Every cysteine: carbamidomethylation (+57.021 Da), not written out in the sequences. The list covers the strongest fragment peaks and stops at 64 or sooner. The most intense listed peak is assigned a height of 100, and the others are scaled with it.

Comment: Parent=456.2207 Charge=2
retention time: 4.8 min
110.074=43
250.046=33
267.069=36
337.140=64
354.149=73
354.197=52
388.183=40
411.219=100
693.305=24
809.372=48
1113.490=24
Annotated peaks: y3 +MFG = 354.149; b3 +[Gln->pyro-Glu]-QLY = 388.183
Proposed sequence: [Gln->pyro-Glu]-QLYLGMFG - 0.90
Mods: cyclisation to pyroglutamate on the N-terminus; Precursor error: +1.1 ppm; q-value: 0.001; Source protein: Tetratricopeptide repeat protein 9C (Ttc9c, Q810A3); Measured neutral mass: 910.427 Da; Order not shown by the fragments: Q1-Y3, L4-G5, M6-G8

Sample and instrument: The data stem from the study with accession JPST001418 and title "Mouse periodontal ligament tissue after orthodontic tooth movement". Biological source: Mus musculus. PFA-fixed, EDTA-decalcified cryosections, laser microdissection; SDS extraction, in-gel trypsin digestion; nanoLC C18 40-min gradient on TripleTOF 5600+, data-dependent acquisition, triplicate injections; Mascot search, spectral counting. The proteins underwent trypsin digestion. Tandem mass spectra were obtained on TripleTOF 5600.